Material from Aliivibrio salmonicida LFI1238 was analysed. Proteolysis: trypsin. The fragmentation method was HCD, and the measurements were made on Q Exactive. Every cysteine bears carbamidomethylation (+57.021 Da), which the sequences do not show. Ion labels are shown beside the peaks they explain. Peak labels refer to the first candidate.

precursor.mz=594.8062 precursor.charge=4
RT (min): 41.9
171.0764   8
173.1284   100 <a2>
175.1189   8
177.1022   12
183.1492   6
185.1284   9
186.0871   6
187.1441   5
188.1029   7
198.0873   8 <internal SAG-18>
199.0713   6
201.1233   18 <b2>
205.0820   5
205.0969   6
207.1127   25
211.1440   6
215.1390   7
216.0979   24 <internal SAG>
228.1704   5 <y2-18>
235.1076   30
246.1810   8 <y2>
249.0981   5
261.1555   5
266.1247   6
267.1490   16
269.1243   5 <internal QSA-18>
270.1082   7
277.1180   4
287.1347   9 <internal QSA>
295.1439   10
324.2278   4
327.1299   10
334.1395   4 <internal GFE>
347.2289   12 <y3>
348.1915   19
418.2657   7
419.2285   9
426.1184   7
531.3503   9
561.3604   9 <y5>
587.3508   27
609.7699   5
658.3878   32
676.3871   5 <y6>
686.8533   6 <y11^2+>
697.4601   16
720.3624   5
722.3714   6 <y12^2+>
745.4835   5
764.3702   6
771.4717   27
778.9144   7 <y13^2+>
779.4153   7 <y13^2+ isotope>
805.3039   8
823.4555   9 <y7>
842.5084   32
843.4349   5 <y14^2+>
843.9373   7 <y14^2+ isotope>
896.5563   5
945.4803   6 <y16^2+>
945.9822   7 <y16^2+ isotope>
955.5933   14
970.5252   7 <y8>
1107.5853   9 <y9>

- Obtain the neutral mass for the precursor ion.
  2375.196 Da, the result of (m/z minus 1.00728) times 4.

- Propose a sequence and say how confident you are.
  SLQSAGFELAHQHFFDTLTVK
Estimated confidence: almost certain, 99%

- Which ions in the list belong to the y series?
  y2, y3, y5, y6, y7, y8, y9, y11, y12, y13, y14 and y16.